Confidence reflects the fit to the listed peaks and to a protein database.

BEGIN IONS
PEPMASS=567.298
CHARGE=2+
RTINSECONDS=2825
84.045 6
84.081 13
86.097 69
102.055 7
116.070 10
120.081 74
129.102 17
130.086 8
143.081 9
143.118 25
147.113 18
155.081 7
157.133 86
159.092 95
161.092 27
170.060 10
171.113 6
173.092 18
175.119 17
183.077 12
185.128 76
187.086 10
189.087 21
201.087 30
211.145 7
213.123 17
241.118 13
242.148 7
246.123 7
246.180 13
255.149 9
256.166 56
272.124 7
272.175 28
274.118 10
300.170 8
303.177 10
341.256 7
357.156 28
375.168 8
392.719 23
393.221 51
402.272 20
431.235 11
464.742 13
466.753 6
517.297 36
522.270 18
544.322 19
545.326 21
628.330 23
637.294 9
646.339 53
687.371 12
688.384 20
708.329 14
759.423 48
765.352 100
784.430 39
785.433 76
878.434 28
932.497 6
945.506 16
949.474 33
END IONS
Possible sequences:
- ALAIGADEAFR, fairly high, 90%
Molecular formula: C50H80N14O16
Calculated monoisotopic mass: 1132.5877 Da
Share of listed intensity explained: 41%
Backbone bonds with an ion: 8 of 10
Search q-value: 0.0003
Observed mass: 1132.581 Da
Order not shown by the fragments: A1-L2, A9-F10
Fragment annotation:
immonium E-H2O: 84.05
immonium L/I: 86.10
immonium E: 102.06
immonium F: 120.08
a2: 157.13
y1: 175.12
b2: 185.13
int. AIG: 242.15
b3: 256.17
y3: 393.22
y4: 522.27
y5: 637.29
y6: 708.33
y7: 765.35
y8: 878.43
y9: 949.47

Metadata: The specimen is from Maribacter sp. MAR_2009_72. Experimental condition: strain: MAR_2009_72 (DSM 29384); material: cells; medium: HaHa_100V with 0.3 g/L casamino acids; treatment: galactose; dose: 2 g/L; time: harvest at OD600 0.25. The protein sample was treated with trypsin for digestion. The fragmentation method was HCD, and the measurements were made on Q Exactive HF.